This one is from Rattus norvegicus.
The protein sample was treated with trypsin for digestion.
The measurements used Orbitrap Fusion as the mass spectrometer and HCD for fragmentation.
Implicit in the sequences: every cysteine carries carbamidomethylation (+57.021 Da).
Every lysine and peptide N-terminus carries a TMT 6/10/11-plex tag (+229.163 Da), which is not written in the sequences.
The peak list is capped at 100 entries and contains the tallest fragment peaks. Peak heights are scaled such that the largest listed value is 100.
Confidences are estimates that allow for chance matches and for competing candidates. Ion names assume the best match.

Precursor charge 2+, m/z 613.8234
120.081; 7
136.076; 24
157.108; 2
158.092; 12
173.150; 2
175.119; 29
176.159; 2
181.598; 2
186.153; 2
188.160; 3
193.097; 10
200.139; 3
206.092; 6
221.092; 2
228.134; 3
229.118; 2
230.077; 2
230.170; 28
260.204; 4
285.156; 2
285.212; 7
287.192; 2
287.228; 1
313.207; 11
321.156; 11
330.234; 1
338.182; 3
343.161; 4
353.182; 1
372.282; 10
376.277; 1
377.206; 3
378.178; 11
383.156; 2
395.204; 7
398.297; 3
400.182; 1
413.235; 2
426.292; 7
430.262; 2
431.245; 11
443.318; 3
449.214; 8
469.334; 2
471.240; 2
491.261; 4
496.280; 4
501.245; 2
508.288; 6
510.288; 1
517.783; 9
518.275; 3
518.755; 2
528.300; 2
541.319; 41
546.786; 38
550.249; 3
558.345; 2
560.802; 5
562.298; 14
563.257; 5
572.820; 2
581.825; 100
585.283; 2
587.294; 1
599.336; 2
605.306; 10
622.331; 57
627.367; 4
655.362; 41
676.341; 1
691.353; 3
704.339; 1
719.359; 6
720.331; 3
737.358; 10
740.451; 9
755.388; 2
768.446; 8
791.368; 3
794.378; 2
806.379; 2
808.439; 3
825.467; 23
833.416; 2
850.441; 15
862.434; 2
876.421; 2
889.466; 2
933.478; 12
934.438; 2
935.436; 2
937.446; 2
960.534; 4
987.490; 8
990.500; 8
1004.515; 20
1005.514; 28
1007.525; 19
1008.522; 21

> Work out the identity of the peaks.
immonium Y = 136.08; y1-H2O = 157.11; y1-NH3 = 158.09; y1 = 175.12; tag ion = 230.17; int NLG = 285.16; y2-NH3 = 321.16; y2 = 338.18; int LDN = 343.16; b1 = 377.21; y3-NH3 = 378.18; y3 = 395.20; int DNLG = 400.18; b2-CH4SO = 426.29; y4-NH3 = 491.26; y4 = 508.29; b3-CH4SO = 541.32; p-CH4SO++ = 581.83; y5 = 622.33; b4-CH4SO = 655.36; b4 = 719.36; y6-NH3 = 720.33; y6 = 737.36; b5-CH4SO = 768.45; b6-CH4SO = 825.47; y7-NH3 = 833.42; y7 = 850.44; b6 = 889.47

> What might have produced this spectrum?
M[Oxidation]LDNLGYR
ID confidence: 99%
Could also be: none

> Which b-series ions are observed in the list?
b1, b4 and b6.